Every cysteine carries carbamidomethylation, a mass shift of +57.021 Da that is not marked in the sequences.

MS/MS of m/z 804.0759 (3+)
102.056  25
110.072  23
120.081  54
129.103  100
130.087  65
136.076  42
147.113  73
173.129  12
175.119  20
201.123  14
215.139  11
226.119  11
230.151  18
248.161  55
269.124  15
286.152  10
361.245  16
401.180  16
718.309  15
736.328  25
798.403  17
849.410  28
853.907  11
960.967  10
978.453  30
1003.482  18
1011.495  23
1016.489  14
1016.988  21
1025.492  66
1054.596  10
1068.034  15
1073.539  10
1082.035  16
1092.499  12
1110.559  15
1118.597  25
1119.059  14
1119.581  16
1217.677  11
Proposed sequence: ERDFTSLENTVEERLTELTK
P(correct): 0.99
Molecular formula: C102H168N28O39
Error: +1.5 ppm
Explained intensity: 74%
Cleavages seen: 12 of 19
Protein match: Cytoskeleton-associated protein 4 (CKAP4, Q07065)
Species: Homo sapiens
Assignments:
102.056,a1
120.081,imm F
129.103,y1-H2O
130.087,y1-NH3
147.113,y1
173.129,SL-CO internal
201.123,SL internal
215.139,LT internal
230.151,y2-H2O
248.161,y2
269.124,b2-NH3
286.152,b2
361.245,y3
401.180,b3
736.328,b6
798.403,parent-NH3^3+
849.410,b7
853.907,b14^2+
960.967,b16^2+
978.453,b8
1016.489,b17-H2O^2+
1016.988,b17-NH3^2+
1025.492,b17^2+
1082.035,b18^2+
1092.499,b9
1217.677,y10

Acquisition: Organism: Homo sapiens. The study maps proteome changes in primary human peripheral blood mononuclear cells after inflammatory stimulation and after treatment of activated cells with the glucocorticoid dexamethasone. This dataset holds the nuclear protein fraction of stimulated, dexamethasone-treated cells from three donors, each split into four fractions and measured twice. The digesting enzyme was trypsin. Fragmentation was done with HCD.